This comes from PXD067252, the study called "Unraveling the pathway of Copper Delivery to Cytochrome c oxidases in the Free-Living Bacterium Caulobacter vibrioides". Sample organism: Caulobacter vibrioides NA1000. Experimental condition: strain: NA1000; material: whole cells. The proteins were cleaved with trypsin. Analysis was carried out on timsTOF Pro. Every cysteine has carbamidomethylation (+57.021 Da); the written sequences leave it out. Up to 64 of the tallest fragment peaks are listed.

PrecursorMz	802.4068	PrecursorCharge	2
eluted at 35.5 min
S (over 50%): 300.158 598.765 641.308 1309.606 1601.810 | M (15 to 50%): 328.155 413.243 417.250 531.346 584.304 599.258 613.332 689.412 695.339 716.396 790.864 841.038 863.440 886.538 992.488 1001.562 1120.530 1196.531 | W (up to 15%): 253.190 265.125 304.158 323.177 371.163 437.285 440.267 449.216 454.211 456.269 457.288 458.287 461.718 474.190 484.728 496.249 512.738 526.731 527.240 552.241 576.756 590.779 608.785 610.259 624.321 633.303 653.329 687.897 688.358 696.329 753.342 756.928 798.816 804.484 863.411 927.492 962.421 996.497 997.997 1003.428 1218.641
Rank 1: LADLAEQM[+15.9949]DAIEIR - confident
Theoretical neutral mass: 1602.7923 Da
Precursor error: +4.2 ppm
Share of listed intensity explained: 18%
Bond coverage: 8 of 13
Organism: Caulobacter vibrioides
Measured neutral mass: 1602.799 Da
Marked peaks:
300.16  b3
413.24  b4
417.25  y3
496.25  y8++
613.33  b6
716.40  y6
863.44  y7
927.49  y8-CH4SO
1003.43  b9
1120.53  y9